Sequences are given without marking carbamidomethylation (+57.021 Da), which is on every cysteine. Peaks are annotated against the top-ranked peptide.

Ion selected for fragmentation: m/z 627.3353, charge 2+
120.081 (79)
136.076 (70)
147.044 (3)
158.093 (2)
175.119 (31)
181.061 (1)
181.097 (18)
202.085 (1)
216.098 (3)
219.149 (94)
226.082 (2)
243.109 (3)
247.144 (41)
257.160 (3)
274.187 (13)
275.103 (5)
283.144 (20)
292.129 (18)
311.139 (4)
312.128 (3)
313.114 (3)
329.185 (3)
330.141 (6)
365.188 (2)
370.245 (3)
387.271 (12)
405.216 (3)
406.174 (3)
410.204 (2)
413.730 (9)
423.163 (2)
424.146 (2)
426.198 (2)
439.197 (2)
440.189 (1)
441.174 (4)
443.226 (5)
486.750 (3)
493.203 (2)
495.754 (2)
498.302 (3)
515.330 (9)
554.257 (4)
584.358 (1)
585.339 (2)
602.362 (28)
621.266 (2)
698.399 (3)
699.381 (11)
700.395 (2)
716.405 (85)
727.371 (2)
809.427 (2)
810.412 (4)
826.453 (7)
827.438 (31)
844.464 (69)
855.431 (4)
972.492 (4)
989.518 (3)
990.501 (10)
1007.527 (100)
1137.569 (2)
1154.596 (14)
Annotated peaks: {"175.119": "y1 +R", "274.187": "y2 +V", "387.271": "y3 +L", "515.330": "y4 +Q", "602.362": "y5 +S", "716.405": "y6 +N", "844.464": "y7 +Q", "1007.527": "y8 +Y", "1154.596": "y9 +F", "247.144": "b2 +VF", "410.204": "b3 +Y", "158.093": "y1-NH3", "257.160": "y2-NH3", "370.245": "y3-NH3", "498.302": "y4-NH3", "585.339": "y5-NH3", "698.399": "y6-H2O", "699.381": "y6-NH3", "826.453": "y7-H2O", "827.438": "y7-NH3", "413.730": "y7-H2O++", "989.518": "y8-H2O", "990.501": "y8-NH3", "495.754": "y8-NH3++", "1137.569": "y9-NH3", "219.149": "a2", "216.098": "int. SQ", "243.109": "int. QN", "283.144": "int. FY-CO", "292.129": "int. YQ", "311.139": "int. FY", "312.128": "int. QNS-H2O", "329.185": "int. SQL", "330.141": "int. QNS", "406.174": "int. YQN", "439.197": "int. FYQ", "443.226": "int. NSQL", "493.203": "int. YQNS", "120.081": "imm. F", "136.076": "imm. Y"}
Matches:
#1 VFYQNSQLVR [99%]
PTMs: none | Elemental formula: C57H88N16O16 | Error: -0.3 ppm | Share of listed intensity explained: 91% | Bond coverage: 9 of 9 | Neutral mass: 1252.656 Da

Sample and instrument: Sample conditions: run type: standard. The fragmentation method was HCD. Sample: chemically synthesised peptides.